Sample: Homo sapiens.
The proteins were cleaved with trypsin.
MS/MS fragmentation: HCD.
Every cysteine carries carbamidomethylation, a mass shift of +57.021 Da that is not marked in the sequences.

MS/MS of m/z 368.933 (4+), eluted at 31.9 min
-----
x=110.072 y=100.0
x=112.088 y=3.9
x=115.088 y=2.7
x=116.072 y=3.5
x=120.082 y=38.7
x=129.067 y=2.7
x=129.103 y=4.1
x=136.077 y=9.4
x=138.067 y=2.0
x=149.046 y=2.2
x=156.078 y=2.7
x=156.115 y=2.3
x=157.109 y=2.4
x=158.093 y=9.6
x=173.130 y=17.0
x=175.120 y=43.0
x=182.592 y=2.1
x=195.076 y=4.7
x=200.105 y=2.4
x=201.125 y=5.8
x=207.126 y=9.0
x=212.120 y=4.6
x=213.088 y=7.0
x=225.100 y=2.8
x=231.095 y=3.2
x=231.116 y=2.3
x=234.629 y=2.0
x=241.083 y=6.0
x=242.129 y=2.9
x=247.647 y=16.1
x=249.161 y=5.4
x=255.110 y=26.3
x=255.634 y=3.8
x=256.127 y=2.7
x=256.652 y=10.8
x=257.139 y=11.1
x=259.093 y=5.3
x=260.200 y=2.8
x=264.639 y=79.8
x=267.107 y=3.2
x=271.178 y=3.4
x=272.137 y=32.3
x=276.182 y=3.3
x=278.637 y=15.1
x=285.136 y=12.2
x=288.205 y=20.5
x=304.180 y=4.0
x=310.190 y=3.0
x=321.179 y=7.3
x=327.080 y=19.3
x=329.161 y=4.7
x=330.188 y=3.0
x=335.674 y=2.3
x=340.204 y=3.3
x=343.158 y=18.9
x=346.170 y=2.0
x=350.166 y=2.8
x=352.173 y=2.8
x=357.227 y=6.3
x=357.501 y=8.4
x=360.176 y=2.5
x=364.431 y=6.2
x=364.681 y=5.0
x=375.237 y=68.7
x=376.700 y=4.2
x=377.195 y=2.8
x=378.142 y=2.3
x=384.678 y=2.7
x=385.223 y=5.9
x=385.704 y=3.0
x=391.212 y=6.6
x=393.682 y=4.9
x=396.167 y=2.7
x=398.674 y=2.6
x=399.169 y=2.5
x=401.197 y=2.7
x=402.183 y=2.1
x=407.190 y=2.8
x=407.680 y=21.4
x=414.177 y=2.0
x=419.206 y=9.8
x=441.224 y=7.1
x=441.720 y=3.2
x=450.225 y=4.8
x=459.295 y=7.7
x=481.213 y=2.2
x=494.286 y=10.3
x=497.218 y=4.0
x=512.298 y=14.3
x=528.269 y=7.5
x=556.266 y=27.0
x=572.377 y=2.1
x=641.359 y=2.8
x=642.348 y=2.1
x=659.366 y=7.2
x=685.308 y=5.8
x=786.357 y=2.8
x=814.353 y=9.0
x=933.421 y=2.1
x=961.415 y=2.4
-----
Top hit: DRFHEQ[+0.9840]FHSLR
Conf.: 0.99
Mods: deamidation on Q6; Elemental formula: C65H93N21O19; Cleavages seen: 9 of 10; Protein: Huntingtin-interacting protein 1-related protein (HIP1R, O75146); Protein positions: 251-261; Neutral mass: 1471.703 Da; Order not fixed by the main ion series: D1-R2
Assigned peaks:
* 110.072 = imm(H)
* 112.088 = imm(R-NH3)
* 120.082 = imm(F)
* 157.109 = y1-H2O
* 158.093 = y1-NH3
* 173.130 = SL-CO internal
* 175.120 = y1
* 201.125 = SL internal
* 225.100 = HS internal
* 241.083 = EQ[+0.9840]-H2O internal
* 247.647 = y4-H2O²⁺
* 255.110 = b2-NH3
* 256.652 = y4²⁺
* 257.139 = FH-CO internal
* 259.093 = EQ[+0.9840] internal
* 271.178 = y2-NH3
* 272.137 = b2
* 276.182 = RF-CO internal
* 278.637 = b4²⁺
* 285.136 = FH internal
* 288.205 = y2
* 304.180 = RF internal
* 321.179 = y5-H2O²⁺
* 330.188 = y5²⁺
* 343.158 = b5²⁺
* 352.173 = y8³⁺
* 357.227 = y3-H2O
* 364.431 = p-H2O⁴⁺
* 364.681 = p-NH3⁴⁺
* 375.237 = y3
* 385.704 = y6-H2O²⁺
* 391.212 = a3
* 396.167 = FHE-H2O internal
* 398.674 = b6-H2O²⁺
* 399.169 = b6-NH3²⁺
* 401.197 = y9³⁺
* 402.183 = b3-NH3
* 407.680 = b6²⁺
* 414.177 = FHE internal
* 419.206 = b3
* 450.225 = y7-H2O²⁺
* 481.213 = b7²⁺
* 494.286 = y4-H2O
* 512.298 = y4
* 528.269 = a4
* 556.266 = b4
* 641.359 = y5-H2O
* 659.366 = y5
* 685.308 = b5
* 786.357 = a6
* 814.353 = b6
* 933.421 = a7
* 961.415 = b7